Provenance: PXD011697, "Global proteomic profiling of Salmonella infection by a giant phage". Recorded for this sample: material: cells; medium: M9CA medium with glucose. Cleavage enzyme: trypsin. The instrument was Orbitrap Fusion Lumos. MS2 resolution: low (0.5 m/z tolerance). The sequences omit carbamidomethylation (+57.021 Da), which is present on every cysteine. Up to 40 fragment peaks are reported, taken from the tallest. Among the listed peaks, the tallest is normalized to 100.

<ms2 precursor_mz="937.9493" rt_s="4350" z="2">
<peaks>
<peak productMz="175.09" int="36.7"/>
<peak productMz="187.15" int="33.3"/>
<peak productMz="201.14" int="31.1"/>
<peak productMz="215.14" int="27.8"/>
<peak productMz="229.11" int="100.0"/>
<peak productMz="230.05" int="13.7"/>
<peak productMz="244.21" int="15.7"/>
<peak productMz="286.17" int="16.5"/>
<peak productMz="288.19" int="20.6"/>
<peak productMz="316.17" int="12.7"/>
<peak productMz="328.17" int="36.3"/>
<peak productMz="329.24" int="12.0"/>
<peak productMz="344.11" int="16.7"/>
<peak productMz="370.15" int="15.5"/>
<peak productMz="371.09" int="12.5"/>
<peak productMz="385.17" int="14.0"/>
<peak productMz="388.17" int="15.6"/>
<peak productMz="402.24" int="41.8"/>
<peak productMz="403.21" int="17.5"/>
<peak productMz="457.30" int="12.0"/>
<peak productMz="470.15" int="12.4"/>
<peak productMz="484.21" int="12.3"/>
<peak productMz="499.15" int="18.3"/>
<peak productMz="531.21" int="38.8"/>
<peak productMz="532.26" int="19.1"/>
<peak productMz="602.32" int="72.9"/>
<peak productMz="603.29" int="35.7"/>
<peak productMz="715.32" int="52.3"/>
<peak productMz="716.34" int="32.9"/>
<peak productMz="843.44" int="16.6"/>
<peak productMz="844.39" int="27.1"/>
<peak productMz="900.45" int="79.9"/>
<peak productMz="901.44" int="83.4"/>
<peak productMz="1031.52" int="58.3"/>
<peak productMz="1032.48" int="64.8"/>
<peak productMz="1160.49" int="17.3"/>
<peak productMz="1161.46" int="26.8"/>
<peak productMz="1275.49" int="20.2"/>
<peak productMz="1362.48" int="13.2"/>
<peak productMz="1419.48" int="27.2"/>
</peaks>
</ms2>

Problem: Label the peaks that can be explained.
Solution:
  175.09 y1
  288.19 y2
  402.24 y3
  531.21 y4
  602.32 y5
  843.44 y7
  900.45 y8
  1031.52 y9
  229.11 b2
  328.17 b3
  457.30 b4
  844.39 b8
  1032.48 b10
  385.17 y3-NH3
  201.14 a2
  715.32 b7 or y6
  1160.49 b11 or y10
  603.29 y5+i

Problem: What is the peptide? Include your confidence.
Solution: {"IDVEGSNEMGQLAENLR": "99%"}

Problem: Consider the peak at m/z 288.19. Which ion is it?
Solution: m/z 288.19: y2, the last 2 residues (LR), charge 1+.

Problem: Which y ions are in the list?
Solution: y1, y2, y3, y4, y5, y7, y8 and y9.